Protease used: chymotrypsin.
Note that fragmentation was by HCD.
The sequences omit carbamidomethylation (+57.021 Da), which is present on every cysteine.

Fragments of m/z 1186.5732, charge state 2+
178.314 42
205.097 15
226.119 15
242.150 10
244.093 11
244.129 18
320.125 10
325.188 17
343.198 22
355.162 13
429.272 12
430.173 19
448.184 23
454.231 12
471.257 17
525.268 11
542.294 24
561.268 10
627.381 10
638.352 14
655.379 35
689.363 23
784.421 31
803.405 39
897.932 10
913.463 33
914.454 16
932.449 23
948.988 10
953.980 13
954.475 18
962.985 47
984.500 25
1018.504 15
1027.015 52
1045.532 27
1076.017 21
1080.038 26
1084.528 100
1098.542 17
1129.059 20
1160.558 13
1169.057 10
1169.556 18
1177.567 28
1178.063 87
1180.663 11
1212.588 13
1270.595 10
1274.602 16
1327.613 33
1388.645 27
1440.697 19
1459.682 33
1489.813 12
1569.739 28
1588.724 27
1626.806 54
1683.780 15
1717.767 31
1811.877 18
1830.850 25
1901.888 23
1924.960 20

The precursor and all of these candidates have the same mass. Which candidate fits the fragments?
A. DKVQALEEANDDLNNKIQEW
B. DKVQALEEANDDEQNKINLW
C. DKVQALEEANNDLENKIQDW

C: DKVQALEEANNDLENKIQDW.

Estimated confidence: 0.99
Annotated peaks:
- 205.097: y1
- 320.125: y2
- 448.184: y3
- 561.268: y4
- 689.363: y5
- 803.405: y6
- 932.449: y7
- 1045.532: y8
- 1160.558: y9
- 1274.602: y10
- 1388.645: y11
- 1459.682: y12
- 1588.724: y13
- 1717.767: y14
- 1830.850: y15
- 1901.888: y16
- 1129.059: y19(2+)
- 244.129: b2
- 343.198: b3
- 471.257: b4
- 542.294: b5
- 655.379: b6
- 784.421: b7
- 913.463: b8
- 984.500: b9
- 1098.542: b10
- 1212.588: b11
- 1327.613: b12
- 1440.697: b13
- 1569.739: b14
- 1683.780: b15
- 1811.877: b16
- 1924.960: b17
- 962.985: b17(2+)
- 1027.015: b18(2+)
- 1084.528: b19(2+)
- 430.173: y3-18
- 226.119: b2-18
- 325.188: b3-18
- 454.231: b4-17
- 525.268: b5-17
- 638.352: b6-17
- 897.932: b16-17(2+)
- 953.980: b17-18(2+)
- 954.475: b17-17(2+)
- 1018.504: b18-17(2+)
- 1076.017: b19-17(2+)
- 627.381: a6
- 1177.567: precursor-18(2+)
- 1178.063: precursor-17(2+)
- 242.150: IQ internal
- 244.093: EN internal